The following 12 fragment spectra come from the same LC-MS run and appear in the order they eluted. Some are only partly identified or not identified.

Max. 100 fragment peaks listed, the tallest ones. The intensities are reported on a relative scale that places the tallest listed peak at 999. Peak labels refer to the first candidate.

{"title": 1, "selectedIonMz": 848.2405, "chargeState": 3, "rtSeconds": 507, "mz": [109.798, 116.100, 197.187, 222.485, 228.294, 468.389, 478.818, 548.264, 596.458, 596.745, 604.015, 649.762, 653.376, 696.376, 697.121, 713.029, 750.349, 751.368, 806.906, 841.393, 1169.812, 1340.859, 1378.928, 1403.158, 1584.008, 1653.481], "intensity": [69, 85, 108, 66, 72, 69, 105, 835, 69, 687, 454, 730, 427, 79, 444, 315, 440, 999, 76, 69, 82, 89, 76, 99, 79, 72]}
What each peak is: none
Peptide matches: not identified

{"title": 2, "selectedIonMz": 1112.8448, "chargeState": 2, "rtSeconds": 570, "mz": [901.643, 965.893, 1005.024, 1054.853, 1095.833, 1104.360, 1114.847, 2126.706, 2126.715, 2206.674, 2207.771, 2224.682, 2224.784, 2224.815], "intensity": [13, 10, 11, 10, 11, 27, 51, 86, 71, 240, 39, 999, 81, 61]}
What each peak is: none
Peptide matches: no confident match

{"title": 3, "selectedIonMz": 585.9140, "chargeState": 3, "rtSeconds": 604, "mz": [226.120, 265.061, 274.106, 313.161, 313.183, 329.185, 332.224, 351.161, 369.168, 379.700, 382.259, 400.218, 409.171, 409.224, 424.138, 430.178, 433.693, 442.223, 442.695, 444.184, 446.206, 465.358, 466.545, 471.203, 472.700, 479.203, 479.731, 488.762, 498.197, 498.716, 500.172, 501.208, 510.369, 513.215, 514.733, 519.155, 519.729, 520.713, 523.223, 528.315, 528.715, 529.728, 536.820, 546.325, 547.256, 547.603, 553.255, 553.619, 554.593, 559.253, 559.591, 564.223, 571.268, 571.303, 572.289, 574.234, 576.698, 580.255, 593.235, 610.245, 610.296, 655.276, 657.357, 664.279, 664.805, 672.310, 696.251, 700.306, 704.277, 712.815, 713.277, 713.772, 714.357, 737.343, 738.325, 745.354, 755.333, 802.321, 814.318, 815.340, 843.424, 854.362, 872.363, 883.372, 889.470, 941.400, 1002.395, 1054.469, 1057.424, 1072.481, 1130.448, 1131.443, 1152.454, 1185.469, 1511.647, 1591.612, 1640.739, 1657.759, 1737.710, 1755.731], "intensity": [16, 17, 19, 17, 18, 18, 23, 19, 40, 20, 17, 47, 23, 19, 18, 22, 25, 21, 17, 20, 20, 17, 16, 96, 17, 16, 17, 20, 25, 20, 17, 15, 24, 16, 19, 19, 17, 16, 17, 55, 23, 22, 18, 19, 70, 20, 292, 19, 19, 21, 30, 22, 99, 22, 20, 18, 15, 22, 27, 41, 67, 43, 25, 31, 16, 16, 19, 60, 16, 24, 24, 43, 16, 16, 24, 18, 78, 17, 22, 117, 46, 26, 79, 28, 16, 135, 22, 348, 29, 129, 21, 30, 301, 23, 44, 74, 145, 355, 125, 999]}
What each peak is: none
Peptide matches: no reliable match

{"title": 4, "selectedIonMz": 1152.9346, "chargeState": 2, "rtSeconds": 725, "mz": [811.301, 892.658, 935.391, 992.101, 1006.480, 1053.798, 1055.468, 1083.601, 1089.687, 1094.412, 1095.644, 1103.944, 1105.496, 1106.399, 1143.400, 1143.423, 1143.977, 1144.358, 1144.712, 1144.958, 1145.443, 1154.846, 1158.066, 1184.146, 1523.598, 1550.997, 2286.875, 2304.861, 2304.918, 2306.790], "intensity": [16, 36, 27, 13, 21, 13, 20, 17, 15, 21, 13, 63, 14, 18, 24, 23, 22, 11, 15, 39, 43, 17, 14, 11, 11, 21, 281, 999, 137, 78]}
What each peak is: none
Peptide matches: unknown

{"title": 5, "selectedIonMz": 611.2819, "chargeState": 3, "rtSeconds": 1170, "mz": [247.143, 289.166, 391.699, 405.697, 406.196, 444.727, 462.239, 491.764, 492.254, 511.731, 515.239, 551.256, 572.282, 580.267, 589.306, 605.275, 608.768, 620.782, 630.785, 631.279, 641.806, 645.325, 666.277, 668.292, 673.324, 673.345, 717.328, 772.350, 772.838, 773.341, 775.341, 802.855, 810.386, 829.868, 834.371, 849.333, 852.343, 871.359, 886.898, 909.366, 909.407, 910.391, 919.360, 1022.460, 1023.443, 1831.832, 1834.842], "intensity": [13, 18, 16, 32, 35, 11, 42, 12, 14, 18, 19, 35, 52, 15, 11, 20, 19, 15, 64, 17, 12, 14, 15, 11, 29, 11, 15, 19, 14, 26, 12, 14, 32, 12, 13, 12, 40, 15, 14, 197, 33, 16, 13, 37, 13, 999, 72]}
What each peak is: none
Peptide matches: not identified

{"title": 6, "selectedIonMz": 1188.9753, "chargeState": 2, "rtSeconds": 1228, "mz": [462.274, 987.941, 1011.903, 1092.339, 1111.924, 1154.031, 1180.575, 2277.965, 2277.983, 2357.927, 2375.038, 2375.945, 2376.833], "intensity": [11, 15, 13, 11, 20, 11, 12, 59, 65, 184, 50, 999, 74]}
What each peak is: none
Peptide matches: no reliable match

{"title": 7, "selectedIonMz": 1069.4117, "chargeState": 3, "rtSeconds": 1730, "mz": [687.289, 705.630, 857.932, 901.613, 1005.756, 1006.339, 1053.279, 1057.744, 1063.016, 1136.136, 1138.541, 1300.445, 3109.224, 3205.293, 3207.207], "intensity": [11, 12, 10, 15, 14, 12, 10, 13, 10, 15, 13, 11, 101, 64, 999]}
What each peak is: none
Peptide matches: no peptide assigned

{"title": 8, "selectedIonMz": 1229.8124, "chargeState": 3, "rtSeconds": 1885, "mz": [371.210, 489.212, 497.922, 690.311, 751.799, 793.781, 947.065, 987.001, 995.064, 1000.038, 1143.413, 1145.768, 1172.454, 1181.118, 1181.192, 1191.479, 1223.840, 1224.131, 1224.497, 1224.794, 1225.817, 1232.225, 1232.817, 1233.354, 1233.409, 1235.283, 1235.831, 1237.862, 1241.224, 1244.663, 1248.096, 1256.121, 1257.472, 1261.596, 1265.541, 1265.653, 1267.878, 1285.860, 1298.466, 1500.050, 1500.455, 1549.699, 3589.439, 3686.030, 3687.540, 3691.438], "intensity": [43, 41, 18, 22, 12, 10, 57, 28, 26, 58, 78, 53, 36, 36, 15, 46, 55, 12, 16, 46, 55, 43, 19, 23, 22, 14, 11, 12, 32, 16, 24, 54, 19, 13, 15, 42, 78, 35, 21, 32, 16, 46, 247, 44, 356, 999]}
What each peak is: none
Peptide matches: no confident match

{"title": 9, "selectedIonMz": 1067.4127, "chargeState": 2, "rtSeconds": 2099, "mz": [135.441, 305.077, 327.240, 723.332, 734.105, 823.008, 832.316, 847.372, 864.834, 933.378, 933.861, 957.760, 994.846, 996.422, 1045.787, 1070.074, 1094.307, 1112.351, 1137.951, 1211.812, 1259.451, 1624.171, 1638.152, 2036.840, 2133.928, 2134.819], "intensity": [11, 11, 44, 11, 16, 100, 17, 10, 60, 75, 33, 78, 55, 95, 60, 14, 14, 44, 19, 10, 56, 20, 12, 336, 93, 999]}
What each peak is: none
Peptide matches: no reliable match

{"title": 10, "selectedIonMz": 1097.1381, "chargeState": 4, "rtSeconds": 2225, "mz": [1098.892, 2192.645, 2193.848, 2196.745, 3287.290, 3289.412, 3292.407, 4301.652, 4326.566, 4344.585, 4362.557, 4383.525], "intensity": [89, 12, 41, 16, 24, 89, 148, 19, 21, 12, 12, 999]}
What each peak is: none
Peptide matches: no reliable match

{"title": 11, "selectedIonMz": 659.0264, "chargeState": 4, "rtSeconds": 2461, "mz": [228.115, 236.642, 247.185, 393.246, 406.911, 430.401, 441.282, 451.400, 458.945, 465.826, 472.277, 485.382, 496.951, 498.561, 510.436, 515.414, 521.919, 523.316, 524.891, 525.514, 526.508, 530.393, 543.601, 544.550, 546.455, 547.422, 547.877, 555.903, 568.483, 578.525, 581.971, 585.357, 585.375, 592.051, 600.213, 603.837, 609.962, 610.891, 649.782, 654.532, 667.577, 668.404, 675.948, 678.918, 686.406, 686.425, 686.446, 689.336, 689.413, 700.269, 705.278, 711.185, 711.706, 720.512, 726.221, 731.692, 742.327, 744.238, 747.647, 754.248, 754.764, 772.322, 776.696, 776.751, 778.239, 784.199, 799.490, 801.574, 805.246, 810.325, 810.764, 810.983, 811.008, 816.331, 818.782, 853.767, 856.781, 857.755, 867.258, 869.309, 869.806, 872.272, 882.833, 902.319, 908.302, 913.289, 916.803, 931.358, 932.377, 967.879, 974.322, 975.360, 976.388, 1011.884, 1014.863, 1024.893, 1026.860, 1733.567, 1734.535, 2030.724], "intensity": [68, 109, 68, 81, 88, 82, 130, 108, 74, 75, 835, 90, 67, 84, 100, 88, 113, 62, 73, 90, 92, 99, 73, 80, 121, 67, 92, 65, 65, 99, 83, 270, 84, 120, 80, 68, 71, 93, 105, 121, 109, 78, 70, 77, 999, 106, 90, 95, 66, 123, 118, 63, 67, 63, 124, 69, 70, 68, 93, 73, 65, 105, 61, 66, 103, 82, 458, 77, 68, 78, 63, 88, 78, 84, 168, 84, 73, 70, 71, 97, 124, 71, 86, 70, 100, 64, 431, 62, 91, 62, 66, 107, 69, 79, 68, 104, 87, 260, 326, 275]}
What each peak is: none
Peptide matches: no confident match

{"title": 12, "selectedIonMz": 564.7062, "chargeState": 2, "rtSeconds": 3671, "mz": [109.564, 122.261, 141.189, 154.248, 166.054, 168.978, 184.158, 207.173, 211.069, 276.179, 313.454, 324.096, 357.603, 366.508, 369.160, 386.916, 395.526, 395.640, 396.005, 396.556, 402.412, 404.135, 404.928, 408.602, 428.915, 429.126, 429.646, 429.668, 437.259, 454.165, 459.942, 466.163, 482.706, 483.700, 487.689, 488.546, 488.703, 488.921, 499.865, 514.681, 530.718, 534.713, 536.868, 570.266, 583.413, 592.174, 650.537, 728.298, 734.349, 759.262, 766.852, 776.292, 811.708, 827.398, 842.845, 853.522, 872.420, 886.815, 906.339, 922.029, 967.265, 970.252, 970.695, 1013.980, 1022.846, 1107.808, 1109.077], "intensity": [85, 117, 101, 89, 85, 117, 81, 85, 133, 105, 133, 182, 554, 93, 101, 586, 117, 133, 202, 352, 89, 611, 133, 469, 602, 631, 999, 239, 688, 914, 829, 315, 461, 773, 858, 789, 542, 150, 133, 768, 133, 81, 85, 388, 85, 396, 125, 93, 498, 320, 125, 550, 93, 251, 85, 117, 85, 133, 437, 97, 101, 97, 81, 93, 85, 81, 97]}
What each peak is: none
Peptide matches: unknown

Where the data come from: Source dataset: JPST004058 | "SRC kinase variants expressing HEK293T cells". Sample origin: Homo sapiens. The sample: strain: HEK293T; material: cell lysate; extract: TiO2 phosphopeptide enrichment; genotype: GFP only (control). Enzyme used for proteolysis: trypsin.